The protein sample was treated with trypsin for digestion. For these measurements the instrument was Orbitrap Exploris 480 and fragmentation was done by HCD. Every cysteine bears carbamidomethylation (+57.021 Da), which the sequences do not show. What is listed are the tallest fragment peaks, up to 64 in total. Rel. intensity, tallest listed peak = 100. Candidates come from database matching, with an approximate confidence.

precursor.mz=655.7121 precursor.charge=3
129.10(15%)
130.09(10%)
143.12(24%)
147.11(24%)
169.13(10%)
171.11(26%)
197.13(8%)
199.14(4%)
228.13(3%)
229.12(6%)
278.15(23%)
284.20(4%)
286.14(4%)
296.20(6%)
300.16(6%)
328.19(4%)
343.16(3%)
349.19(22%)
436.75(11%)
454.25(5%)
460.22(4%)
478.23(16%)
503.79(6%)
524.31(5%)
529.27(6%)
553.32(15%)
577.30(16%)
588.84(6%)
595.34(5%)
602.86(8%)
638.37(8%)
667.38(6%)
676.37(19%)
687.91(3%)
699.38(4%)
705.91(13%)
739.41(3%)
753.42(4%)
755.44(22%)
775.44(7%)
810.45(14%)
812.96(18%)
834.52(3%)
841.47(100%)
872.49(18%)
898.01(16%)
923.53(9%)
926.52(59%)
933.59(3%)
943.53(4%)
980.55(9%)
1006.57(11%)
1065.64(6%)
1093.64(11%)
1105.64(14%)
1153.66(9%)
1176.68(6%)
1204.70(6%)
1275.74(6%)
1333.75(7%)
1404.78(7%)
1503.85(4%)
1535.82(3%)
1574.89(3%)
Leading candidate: LGIGDVTRPLAPVVVEAMK (confident)
Modifications: none
Monoisotopic mass: 1964.1129 Da
Matched intensity: 76%
Cleavages seen: 16 of 18
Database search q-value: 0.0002
Precursor neutral mass: 1964.114 Da
Residues the ladder does not order: T7-R8, P9-L10
Identified fragments:
ion	m/z
y16++	841.47
y18++	926.52
b2	171.11
y1	147.11
a2	143.12
y2	278.15
y3	349.19
y14++	755.44
y6	676.37
y8	872.49
y15++	812.96
y17++	898.01
y5	577.30
y4	478.23
y1-H2O	129.10
y13++	705.91
y8++	436.75
b11	1093.64
y1-NH3	130.09
int(PV-CO)	169.13
y11	1153.66
int(PV)	197.13
y7	775.44
int(VE)	229.12
int(PVV)	296.20
int(VEA)	300.16
a11	1065.64
int(PVVVEA)	595.34
int(PVVVE)	524.31
int(IGD)	286.14
y9	943.53
y4-H2O	460.22
b3	284.20
int(VVE)	328.19
int(VV)	199.14
int(GIGD)	343.16
int(GIG)	228.13